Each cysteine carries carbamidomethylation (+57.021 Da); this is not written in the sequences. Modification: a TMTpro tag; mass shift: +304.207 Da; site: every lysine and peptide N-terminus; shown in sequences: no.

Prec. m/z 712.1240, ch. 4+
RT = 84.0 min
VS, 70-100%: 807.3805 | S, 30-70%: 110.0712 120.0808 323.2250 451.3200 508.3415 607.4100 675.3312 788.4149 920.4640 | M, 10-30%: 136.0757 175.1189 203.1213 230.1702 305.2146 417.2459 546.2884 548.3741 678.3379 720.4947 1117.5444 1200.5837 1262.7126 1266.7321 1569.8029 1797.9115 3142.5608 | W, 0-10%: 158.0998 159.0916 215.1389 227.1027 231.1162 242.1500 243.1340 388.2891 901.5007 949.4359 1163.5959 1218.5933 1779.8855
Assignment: MVISNPAATHQDIDFLIEEIER
How sure: fairly high
Modified residues: only the fixed ones; Elemental formula: C119[13C]7H202N30[15N]2O40S; Theoretical neutral mass: 2844.4652 Da; Precursor mass error: +0.6 ppm; Bond coverage: 9 of 21; From protein: Glutamate decarboxylase 2 (Gad2, Q05683); Protein positions: 559-580; Species: Rattus norvegicus; Measured neutral mass: 2844.467 Da; Order taken from the database: M1-D12, I20-E21
Fragment ions:
- 120.08: imm. F
- 675.33: y5
- 110.07: imm. H
- 788.41: y6
- 1797.91: b14
- 175.12: y1
- 546.29: y4
- 305.21: cleaved tag
- 1569.80: b12
- 417.25: y3
- 901.50: y7
- 1163.60: y9

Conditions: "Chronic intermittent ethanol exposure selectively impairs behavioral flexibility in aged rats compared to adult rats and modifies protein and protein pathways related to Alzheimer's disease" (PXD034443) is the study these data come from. The sample under study is from Rattus norvegicus. Recorded for this sample: material: hippocampus; time: young adult (8 weeks old at start); tmt mix: ethanol gavage and water gavage rats; fraction: 21. Digestion of the proteins employed trypsin. These spectra were measured on Q Exactive HF.